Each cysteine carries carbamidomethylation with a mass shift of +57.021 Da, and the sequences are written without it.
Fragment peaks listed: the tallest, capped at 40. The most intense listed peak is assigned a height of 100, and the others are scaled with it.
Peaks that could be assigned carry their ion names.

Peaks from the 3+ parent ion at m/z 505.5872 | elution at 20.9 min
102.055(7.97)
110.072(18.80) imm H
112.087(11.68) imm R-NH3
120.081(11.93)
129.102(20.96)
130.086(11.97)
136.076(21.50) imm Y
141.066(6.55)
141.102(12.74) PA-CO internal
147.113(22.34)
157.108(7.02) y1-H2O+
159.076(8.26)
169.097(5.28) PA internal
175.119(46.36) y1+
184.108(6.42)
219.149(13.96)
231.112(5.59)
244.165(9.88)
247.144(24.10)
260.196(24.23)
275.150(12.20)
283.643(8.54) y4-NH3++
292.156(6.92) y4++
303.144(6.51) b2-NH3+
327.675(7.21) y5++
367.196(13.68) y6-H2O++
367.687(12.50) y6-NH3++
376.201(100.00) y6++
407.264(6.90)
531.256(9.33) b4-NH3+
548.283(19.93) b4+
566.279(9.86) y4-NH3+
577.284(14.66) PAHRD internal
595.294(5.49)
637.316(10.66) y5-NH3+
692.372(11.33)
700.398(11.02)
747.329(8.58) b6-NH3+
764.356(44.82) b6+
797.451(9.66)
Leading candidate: RYIDTDPAHRDR [probable]
Calculated mass: 1513.7386 Da | Error: +0.8 ppm | Share of listed intensity explained: 63% | Bonds covered: 5 of 11 | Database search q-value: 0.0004 | Order not fixed by the main ion series: R1-D4, T5-D6, H9-D11

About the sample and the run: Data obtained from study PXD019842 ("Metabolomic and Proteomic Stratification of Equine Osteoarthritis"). The sample derives from Equus caballus. Sample conditions: material: synovial fluid; extract: ProteoMiner depleted. Protease used: trypsin. MS used: Q Exactive.